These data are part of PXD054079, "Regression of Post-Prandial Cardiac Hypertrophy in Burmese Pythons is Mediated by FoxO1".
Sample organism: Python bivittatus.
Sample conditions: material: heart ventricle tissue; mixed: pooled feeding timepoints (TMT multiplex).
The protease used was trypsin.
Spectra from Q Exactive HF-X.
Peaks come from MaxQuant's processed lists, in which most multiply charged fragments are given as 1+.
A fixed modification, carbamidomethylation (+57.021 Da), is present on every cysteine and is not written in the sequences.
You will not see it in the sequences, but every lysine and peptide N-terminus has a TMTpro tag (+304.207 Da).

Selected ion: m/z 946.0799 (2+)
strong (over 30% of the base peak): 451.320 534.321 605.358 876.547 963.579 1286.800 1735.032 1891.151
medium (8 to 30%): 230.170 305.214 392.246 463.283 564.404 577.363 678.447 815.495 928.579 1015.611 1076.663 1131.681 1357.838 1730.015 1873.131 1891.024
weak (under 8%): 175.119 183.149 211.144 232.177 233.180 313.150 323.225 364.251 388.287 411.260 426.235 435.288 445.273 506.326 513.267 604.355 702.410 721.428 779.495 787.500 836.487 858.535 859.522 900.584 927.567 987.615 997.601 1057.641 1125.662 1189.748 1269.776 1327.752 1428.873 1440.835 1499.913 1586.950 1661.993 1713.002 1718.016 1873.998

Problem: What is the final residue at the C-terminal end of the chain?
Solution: Residue: lysine (K).

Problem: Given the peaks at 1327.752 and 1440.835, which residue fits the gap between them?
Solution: The residue matching the gap of 113.083 is leucine or isoleucine (L/I), residue mass 113.084.

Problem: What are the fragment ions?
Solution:
int(PL-CO): 183.149
int(PL): 211.144
intact tag: 305.214
int(PTN): 313.150
a1: 364.251
b1: 392.246
int(PLLS): 411.260
int(PTNL): 426.235
a2: 435.288
b2-H2O: 445.273
y1: 451.320
b2: 463.283
a3: 506.326
b3: 534.321
y2: 564.404
a4: 577.363
b4: 605.358
y3: 678.447
b5: 702.410
y4: 779.495
a6: 787.500
b6: 815.495
y5-H2O: 858.535
y5-NH3: 859.522
y5: 876.547
a7: 900.584
b7: 928.579
y6: 963.579
a8: 987.615
b8-H2O: 997.601
b8: 1015.611
y7: 1076.663
y8: 1189.748
y9-NH3: 1269.776
y9: 1286.800
b11: 1327.752
y10: 1357.838
y11: 1428.873
b12: 1440.835
y12: 1499.913
p: 1891.151

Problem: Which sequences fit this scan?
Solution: SAAAPLLSPTNLK, probability 0.99

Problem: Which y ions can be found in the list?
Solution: y1, y2, y3, y4, y5, y6, y7, y8, y9, y10, y11 and y12.